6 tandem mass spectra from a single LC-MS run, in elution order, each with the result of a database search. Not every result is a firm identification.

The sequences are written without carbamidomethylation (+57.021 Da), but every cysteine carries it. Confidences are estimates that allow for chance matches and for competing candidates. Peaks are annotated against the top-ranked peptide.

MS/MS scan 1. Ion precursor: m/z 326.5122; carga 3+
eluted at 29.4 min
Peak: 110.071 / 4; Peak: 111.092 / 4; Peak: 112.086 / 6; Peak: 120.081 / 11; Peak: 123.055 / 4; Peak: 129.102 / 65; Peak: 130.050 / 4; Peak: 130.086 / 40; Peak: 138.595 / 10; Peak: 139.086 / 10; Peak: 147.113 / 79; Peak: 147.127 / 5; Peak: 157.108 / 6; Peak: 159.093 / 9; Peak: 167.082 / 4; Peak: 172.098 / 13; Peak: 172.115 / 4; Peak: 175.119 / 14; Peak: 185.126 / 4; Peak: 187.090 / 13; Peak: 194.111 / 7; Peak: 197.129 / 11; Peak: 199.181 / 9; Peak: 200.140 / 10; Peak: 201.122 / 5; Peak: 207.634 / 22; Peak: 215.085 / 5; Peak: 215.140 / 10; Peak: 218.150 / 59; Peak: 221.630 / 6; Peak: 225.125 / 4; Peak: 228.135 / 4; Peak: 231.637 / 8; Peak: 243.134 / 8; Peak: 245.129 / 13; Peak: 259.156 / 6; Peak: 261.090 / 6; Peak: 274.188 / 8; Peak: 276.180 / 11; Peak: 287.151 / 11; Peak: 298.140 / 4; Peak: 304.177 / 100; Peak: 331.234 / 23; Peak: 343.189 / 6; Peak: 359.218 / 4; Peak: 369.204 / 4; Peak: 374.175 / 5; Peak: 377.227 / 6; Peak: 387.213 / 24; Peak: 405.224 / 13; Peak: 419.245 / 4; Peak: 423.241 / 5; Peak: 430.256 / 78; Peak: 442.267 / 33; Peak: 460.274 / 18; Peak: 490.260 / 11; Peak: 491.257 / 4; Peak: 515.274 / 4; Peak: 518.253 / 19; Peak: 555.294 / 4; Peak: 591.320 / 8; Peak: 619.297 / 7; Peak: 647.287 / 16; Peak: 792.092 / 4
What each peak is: {"imm. R-NH3": 112.09, "imm. F": 120.08, "y1-H2O": 129.10, "y1-NH3": 130.09, "y1": 147.11, "int(LA)": 185.13, "int(T[Dehydrated]M-CO)": 187.09, "b3++": 194.11, "y2-H2O": 200.14, "y2-NH3": 201.12, "int(T[Dehydrated]M)": 215.09, "int(EL-CO)": 215.14, "y2": 218.15, "int(EL-H2O)": 225.13, "int(EL)": 243.13, "int(ME)": 261.09, "a2": 276.18, "b2-NH3": 287.15, "b2": 304.18, "y3": 331.23, "a3": 359.22, "b3-H2O": 369.20, "int(MEL)": 374.18, "b3": 387.21, "y4-H2O": 442.27, "y4": 460.27, "a4": 490.26, "b4": 518.25, "y5": 591.32}
Proposed peptide: RFT[Dehydrated]MELAK [high]
Precursor mass error: -1.7 ppm
Matched intensity: 64%
Order not shown by the fragments: R1-F2

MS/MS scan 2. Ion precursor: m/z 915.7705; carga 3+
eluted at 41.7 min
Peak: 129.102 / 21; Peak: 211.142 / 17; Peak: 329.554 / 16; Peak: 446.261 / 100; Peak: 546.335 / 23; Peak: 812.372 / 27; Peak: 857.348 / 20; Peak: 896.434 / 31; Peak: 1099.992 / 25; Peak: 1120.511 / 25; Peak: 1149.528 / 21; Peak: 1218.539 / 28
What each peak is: {"y1-H2O": 129.10, "b2": 211.14, "b5": 546.34, "y20++": 1099.99, "y11": 1120.51, "y21++": 1149.53}
Proposed peptide: LPVHVYEVDEEADKDEDAASLGSQK with an M+1 precursor [low]

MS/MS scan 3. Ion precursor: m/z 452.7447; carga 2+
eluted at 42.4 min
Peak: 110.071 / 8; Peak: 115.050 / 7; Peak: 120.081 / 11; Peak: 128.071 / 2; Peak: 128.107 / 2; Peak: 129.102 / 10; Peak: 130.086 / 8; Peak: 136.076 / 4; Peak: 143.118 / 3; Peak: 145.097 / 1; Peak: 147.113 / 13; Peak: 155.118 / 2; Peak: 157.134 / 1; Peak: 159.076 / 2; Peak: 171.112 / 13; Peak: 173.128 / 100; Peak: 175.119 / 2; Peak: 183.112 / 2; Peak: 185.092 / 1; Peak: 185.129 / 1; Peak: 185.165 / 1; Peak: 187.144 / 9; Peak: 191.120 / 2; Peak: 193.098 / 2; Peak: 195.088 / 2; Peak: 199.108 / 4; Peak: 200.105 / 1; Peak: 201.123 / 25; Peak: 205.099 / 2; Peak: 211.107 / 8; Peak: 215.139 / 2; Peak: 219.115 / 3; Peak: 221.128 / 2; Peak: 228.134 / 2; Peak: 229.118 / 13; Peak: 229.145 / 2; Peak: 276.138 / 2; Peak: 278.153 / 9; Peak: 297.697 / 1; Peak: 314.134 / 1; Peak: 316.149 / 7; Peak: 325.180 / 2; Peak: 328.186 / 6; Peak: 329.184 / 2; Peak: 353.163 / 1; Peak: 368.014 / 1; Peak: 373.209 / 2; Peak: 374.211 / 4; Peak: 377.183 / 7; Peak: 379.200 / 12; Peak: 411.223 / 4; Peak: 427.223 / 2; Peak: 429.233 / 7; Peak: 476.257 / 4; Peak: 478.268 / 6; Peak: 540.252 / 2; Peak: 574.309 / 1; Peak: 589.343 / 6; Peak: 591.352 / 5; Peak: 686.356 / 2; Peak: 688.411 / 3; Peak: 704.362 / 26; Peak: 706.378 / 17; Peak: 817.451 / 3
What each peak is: {"y1-H2O": 129.10, "y1-NH3": 130.09, "y1": 147.11, "a2": 173.13, "b2-H2O": 183.11, "b2": 201.12, "int(LD)": 229.12, "y2-H2O": 276.14, "b3": 316.15, "int(DLV)": 328.19, "y3": 377.18, "b4-H2O": 411.22, "b4": 429.23, "y4": 476.26, "y5": 589.34, "y6-H2O": 686.36, "y6": 704.36, "y7": 817.45}
Proposed peptide: SLDLVT[Dehydrated]M[Oxidation]K [high]
Precursor mass error: +1.4 ppm
Matched intensity: 58%
Order not shown by the fragments: T6-M7

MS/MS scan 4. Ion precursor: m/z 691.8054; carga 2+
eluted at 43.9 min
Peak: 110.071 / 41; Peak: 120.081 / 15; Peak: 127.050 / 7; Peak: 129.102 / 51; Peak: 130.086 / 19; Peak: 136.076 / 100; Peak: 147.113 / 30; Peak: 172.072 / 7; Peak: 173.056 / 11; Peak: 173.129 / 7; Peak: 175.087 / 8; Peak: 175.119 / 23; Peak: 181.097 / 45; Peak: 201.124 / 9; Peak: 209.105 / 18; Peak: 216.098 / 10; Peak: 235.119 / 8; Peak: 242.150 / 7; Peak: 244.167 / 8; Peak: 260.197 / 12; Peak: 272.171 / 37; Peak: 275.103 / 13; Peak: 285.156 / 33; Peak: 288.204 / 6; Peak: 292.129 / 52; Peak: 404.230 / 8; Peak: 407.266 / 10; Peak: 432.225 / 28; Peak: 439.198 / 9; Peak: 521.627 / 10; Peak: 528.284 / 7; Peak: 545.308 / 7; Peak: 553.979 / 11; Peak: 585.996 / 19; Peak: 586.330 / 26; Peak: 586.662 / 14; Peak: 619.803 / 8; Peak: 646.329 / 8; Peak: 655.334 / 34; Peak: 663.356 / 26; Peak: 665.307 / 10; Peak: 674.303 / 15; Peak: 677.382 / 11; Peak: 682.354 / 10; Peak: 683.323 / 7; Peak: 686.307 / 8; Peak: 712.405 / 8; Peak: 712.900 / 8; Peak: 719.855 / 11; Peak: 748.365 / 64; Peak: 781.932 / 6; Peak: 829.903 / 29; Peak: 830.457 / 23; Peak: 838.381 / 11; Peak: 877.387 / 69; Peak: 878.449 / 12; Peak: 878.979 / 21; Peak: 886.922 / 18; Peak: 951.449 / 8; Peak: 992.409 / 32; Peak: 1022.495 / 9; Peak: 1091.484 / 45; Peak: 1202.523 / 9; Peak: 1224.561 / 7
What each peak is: {"imm. F": 120.08, "y1-H2O": 129.10, "y1-NH3": 130.09, "imm. Y": 136.08, "y1": 147.11, "y2-NH3": 201.12, "b2-NH3": 275.10, "b2": 292.13, "y8++": 439.20, "y6": 665.31, "y8": 877.39, "y9": 992.41, "y10": 1091.48, "y11-NH3": 1202.52}
Proposed peptide: YQVDPDACFS[Dehydrated]AK [very low]; or YQVDPD[Dehydrated]ACFSAK [very low]
Localization is not certain.

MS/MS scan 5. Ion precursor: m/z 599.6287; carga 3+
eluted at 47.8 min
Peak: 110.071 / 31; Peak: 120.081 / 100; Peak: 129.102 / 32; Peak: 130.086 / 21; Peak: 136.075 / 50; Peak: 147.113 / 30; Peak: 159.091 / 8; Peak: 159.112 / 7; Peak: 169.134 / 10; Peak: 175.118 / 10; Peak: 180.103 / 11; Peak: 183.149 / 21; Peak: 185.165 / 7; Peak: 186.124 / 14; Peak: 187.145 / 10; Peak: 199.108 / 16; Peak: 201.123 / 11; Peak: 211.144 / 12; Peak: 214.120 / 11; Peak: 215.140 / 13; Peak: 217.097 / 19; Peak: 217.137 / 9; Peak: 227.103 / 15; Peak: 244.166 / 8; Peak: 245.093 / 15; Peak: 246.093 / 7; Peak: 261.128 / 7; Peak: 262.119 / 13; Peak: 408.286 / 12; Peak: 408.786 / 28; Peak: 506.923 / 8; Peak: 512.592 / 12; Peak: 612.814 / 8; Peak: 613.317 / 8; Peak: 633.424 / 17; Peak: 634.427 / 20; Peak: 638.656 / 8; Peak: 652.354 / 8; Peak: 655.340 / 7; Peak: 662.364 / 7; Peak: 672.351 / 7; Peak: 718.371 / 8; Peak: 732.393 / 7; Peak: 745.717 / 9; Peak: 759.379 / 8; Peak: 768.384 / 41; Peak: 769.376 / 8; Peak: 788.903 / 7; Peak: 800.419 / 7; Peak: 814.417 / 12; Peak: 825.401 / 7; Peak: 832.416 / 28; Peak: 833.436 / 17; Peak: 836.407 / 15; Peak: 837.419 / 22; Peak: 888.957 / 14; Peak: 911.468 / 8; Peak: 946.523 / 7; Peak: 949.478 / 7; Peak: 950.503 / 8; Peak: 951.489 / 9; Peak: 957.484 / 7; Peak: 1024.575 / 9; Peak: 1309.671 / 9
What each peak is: {"imm. F": 120.08, "y1-H2O": 129.10, "y1-NH3": 130.09, "y1": 147.11, "b2-NH3": 245.09, "b2": 262.12, "y13+++": 512.59, "y11++": 655.34, "y6": 732.39, "y13-H2O++": 759.38, "y13++": 768.38, "y14++": 825.40, "y7": 833.44, "y8": 946.52, "y11": 1309.67}
Proposed peptide: FNPETDFLTGKDGK[Succinyl]K [low]; or FNPETDFLTGK[Succinyl]DGKK [very low]
Localization is not certain.
Protein match: Aconitate hydratase, mitochondrial (Aco2, Q99KI0)
Position in protein: 507-521

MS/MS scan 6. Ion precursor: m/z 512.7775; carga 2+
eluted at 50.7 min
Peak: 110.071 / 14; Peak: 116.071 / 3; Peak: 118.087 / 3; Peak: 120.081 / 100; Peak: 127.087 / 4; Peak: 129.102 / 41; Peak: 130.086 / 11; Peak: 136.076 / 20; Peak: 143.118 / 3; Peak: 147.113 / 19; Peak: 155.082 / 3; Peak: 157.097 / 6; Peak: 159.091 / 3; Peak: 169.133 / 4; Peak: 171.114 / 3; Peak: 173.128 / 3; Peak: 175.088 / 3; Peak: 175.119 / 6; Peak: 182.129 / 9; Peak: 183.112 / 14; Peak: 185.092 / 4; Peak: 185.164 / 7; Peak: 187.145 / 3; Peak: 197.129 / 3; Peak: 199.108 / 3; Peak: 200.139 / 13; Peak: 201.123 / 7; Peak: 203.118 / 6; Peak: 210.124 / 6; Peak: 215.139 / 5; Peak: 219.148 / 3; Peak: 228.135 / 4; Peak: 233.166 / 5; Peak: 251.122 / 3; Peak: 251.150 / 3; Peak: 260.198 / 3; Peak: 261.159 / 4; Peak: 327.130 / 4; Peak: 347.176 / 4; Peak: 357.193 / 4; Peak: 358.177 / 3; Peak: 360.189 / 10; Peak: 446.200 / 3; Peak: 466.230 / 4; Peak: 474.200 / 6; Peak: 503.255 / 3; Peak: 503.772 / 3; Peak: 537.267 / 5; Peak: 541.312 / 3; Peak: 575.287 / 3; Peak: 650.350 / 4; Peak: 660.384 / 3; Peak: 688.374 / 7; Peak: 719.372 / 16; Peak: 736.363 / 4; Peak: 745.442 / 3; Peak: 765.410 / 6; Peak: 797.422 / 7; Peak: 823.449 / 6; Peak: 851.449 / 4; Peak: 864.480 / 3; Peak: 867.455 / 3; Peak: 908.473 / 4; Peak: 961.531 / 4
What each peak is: {"imm. F": 120.08, "y1-H2O": 129.10, "y1-NH3": 130.09, "y1": 147.11, "imm. W": 159.09, "a2": 200.14, "b2-H2O": 210.12, "b2": 228.14, "b3-H2O": 357.19, "b3-NH3": 358.18, "y3": 466.23, "prec-H2O++": 503.77, "y4": 537.27, "b5-H2O": 541.31, "y5": 650.35, "y6": 797.42}
Proposed peptide: QVFLATW[Dioxidation]K [high]
Precursor mass error: +1.5 ppm
Matched intensity: 48%
Order not shown by the fragments: Q1-V2, T6-W7

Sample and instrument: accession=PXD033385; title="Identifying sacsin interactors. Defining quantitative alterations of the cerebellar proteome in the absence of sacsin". Species listed for the study: Homo sapiens and Mus musculus. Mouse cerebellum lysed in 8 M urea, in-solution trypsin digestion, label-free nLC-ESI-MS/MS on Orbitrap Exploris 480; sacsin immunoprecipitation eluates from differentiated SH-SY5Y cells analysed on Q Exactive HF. Conditions of this sample: strain: C57BL/6; material: cerebellum; genotype: Sacs knockout; extract: whole tissue lysate (8 M urea); method: Orbitrap Exploris 480. Digestion of the proteins employed trypsin. These are HCD spectra.